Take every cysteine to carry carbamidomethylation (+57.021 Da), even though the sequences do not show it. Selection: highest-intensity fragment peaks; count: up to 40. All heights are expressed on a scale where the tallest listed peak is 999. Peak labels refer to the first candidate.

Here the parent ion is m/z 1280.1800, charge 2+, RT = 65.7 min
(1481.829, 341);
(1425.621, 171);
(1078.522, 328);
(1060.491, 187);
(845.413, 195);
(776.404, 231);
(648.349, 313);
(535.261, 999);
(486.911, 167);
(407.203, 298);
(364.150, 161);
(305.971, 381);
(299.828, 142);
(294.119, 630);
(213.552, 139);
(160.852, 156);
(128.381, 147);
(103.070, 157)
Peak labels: y14 (1481.829) | b2 +[Formyl]-QH (294.119) | b3 +L (407.203) | b4 +Q (535.261) | b5 +I (648.349) | b6 +Q (776.404) | b9 +SSQ (1078.522) | b15²⁺ (845.413)
Top candidate: [Formyl]-QHLQIQSSQPSLNEAIQNLAAIK (low)
Observed mass: 2558.345 Da

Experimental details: The sample analysed here came from Homo sapiens. Biopsies homogenised in RIPA with inhibitors; pools of five per outcome separated by SDS-PAGE, lanes cut into horizontal slices, in-gel reduction, alkylation and trypsin digestion; nano-UHPLC-MS/MS on Q Exactive HF, label-free. Proteins were digested with trypsin. Acquired on Q Exactive HF.